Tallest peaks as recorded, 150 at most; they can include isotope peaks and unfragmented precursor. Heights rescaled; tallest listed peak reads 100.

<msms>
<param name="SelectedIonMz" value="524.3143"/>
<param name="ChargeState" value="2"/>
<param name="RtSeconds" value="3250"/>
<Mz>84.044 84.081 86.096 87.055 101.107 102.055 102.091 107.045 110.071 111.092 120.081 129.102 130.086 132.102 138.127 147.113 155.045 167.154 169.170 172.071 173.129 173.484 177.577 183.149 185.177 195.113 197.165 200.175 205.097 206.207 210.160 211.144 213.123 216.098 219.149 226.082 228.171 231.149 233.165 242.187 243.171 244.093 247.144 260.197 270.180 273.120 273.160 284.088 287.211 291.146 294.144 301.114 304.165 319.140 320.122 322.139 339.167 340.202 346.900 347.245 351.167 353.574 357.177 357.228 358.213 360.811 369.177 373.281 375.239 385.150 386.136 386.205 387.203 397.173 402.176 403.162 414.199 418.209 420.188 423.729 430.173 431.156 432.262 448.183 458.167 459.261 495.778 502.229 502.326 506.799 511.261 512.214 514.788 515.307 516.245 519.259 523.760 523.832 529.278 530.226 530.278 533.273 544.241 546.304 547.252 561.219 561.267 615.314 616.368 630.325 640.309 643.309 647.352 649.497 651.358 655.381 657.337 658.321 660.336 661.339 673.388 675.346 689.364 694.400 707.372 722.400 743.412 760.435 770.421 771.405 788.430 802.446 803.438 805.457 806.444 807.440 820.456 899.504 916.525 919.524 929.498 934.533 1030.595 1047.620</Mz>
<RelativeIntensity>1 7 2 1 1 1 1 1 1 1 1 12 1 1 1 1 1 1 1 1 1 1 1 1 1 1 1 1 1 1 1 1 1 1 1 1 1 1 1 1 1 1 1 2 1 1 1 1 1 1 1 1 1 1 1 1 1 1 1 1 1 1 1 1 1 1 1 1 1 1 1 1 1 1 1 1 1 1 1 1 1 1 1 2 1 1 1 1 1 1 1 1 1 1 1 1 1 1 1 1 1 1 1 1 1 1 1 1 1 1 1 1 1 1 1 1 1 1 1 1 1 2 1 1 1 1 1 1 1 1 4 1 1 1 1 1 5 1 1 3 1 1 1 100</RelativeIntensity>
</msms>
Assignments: 132.102 y1; 260.197 y2; 373.281 y3; 502.326 y4; 616.368 y5; 673.388 y6; 820.456 y7; 919.524 y8; 228.171 b2; 375.239 b3; 432.262 b4; 546.304 b5; 675.346 b6; 788.430 b7; 916.525 b8; 242.187 y2-H2O; 243.171 y2-NH3; 655.381 y6-H2O; 802.446 y7-H2O; 210.160 b2-H2O; 211.144 b2-NH3; 357.228 b3-H2O; 358.213 b3-NH3; 529.278 b5-NH3; 657.337 b6-H2O; 658.321 b6-NH3; 770.421 b7-H2O; 771.405 b7-NH3; 386.205 b7-NH3 2+; 899.504 b8-NH3; 101.107 a1; 200.175 a2; 347.245 a3; 647.352 a6; 760.435 a7; 515.307 prec-H2O 2+; 1047.620 prec; 84.044 imm(E-H2O); 84.081 imm(K-NH3); 86.096 imm(L/I); 87.055 imm(N); 102.055 imm(E); 120.081 imm(F); 530.278 b5-NH3 M+1
Candidate: KVFGNEIKL (fairly confident)
Modified residues: none | Mass error: +1.5 ppm | Explained intensity: 80% | Cleavages seen: 8 of 8 | Measured neutral mass: 1046.614 Da | Order not fixed by the main ion series: none

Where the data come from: Material from Homo sapiens was analysed. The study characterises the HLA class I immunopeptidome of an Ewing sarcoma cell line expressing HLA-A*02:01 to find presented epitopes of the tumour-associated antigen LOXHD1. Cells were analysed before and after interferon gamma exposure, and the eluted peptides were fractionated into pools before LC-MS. Recorded for this sample: run type: fraction series; strain: SK-N-MC expressing HLA-A*02:01; material: cells; health: Ewing sarcoma; treatment: untreated; extract: HLA class I peptides (bb7.2 immunoprecipitation); fraction: 2. Keep in mind that nobody digested this sample with a protease before measuring it. Acquired on Orbitrap Fusion.